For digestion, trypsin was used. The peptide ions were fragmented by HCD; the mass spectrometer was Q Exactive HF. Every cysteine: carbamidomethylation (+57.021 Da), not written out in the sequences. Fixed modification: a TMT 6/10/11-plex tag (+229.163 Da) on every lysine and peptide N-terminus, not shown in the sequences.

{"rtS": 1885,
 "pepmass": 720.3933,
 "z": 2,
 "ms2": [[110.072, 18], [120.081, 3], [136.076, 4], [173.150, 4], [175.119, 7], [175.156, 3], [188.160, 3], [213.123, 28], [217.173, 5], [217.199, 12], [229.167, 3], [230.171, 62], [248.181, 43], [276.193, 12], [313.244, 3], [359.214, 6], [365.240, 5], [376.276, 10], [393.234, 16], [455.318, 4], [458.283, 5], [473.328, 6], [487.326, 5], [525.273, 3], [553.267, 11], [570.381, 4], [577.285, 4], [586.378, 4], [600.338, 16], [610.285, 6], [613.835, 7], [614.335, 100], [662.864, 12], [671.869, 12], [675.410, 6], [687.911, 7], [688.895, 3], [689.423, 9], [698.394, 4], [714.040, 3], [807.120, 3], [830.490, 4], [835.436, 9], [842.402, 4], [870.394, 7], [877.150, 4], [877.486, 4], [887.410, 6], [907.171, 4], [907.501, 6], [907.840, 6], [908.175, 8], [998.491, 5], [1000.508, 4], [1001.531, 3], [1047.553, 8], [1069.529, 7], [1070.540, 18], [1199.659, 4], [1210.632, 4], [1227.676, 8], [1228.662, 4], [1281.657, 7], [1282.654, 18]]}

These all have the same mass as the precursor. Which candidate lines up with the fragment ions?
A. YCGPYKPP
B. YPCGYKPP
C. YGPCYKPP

A, which is YCGPYKPP.

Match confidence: probable
Fragment annotation:
m/z 136.076: imm(Y)
m/z 213.123: y2
m/z 230.171: whole tag
m/z 365.240: a1
m/z 393.234: b1
m/z 525.273: a2
m/z 553.267: b2
m/z 570.381: y3
m/z 610.285: b3
m/z 614.335: b6^2
m/z 662.864: b7^2
m/z 830.490: y5
m/z 870.394: b5
m/z 1047.553: y7
m/z 1199.659: a6
m/z 1210.632: b6-17
m/z 1227.676: b6